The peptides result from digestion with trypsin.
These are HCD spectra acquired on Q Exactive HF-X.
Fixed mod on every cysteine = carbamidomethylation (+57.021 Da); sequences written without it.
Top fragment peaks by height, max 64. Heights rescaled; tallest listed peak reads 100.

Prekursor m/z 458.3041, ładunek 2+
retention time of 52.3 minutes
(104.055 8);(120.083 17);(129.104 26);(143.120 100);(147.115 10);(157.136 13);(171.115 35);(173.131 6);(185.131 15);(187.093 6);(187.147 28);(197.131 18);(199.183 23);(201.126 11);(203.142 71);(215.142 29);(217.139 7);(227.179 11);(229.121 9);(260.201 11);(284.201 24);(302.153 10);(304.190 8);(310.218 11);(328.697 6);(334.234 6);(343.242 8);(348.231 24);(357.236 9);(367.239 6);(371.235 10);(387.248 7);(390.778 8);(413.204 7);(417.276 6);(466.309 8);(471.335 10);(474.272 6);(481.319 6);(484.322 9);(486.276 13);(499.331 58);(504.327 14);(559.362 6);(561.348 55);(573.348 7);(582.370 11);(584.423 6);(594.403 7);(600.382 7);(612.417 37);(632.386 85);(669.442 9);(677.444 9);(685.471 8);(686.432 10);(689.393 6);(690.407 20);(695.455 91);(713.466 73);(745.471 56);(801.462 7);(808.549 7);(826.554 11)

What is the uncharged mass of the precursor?
In daltons, 914.594, from (m/z − 1.00728) × 2.

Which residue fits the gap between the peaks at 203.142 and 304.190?
The gap is 101.048, which matches threonine (T), residue mass 101.048.

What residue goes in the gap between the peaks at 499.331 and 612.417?
Subtraction gives 113.086, which matches the residue mass of leucine or isoleucine (L/I) (113.084).

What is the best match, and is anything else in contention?
1. KTVGILTLA [99%]

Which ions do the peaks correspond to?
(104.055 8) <n/a>;(120.083 17) <n/a>;(129.104 26) <n/a>;(143.120 100) <n/a>;(147.115 10) <n/a>;(157.136 13) <n/a>;(171.115 35) <n/a>;(173.131 6) <n/a>;(185.131 15) <y2-H2O>;(187.093 6) <n/a>;(187.147 28) <n/a>;(197.131 18) <n/a>;(199.183 23) <n/a>;(201.126 11) <n/a>;(203.142 71) <y2>;(215.142 29) <n/a>;(217.139 7) <n/a>;(227.179 11) <n/a>;(229.121 9) <n/a>;(260.201 11) <n/a>;(284.201 24) <internal GIL>;(302.153 10) <n/a>;(304.190 8) <y3>;(310.218 11) <n/a>;(328.697 6) <n/a>;(334.234 6) <n/a>;(343.242 8) <n/a>;(348.231 24) <b7-H2O²⁺>;(357.236 9) <b7²⁺>;(367.239 6) <n/a>;(371.235 10) <internal TVGI>;(387.248 7) <n/a>;(390.778 8) <n/a>;(413.204 7) <n/a>;(417.276 6) <y4>;(466.309 8) <n/a>;(471.335 10) <a5>;(474.272 6) <n/a>;(481.319 6) <b5-H2O>;(484.322 9) <n/a>;(486.276 13) <n/a>;(499.331 58) <b5>;(504.327 14) <n/a>;(559.362 6) <n/a>;(561.348 55) <n/a>;(573.348 7) <n/a>;(582.370 11) <n/a>;(584.423 6) <a6>;(594.403 7) <b6-H2O>;(600.382 7) <n/a>;(612.417 37) <b6>;(632.386 85) <n/a>;(669.442 9) <n/a>;(677.444 9) <n/a>;(685.471 8) <a7>;(686.432 10) <n/a>;(689.393 6) <n/a>;(690.407 20) <n/a>;(695.455 91) <b7-H2O>;(713.466 73) <b7>;(745.471 56) <n/a>;(801.462 7) <n/a>;(808.549 7) <n/a>;(826.554 11) <b8>

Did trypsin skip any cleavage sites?
The count is 1, after K1.

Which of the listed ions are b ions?
b5, b6, b7 and b8.

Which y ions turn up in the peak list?
y2, y3 and y4.